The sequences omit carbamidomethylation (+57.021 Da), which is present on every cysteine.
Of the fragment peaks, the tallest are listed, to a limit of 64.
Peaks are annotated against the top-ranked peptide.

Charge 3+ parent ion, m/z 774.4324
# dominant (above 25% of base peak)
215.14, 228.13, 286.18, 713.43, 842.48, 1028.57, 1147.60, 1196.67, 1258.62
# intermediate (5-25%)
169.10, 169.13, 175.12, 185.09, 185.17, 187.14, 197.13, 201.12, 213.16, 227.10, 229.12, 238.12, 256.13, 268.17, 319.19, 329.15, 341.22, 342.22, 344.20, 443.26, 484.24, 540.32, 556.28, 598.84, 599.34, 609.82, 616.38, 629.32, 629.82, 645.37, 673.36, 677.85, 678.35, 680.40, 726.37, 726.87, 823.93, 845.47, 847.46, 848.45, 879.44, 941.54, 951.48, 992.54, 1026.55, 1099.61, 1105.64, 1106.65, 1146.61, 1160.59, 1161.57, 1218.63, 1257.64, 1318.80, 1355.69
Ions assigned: y1 = 175.12, y6 = 616.38, y7 = 713.43, y8 = 842.48, y9 = 941.54, y10 = 1028.57, y11 = 1099.61, y12 = 1196.67, y12^2+ = 598.84, b3 = 286.18, b10 = 1026.55, y3-17 = 342.22, b3-18 = 268.17, b7-18 = 680.40, PAS-18 internal = 238.12, PAS internal = 256.13, VND internal = 329.15, PASVE internal = 484.24, y12^2+ M+1 = 599.34
Shortlist: {"LATLVEAVNDVPASVEPSAVALR": "highly likely, 85%"}
PTMs: none
Elemental formula: C102H173N27O34
Monoisotopic mass: 2320.2638 Da
Explained intensity: 37%
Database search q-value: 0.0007
Measured neutral mass: 2320.275 Da
Order not shown by the fragments: L1-T3, L4-D10, S18-L22

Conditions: Proteins were digested with trypsin. Precursors were fragmented using HCD.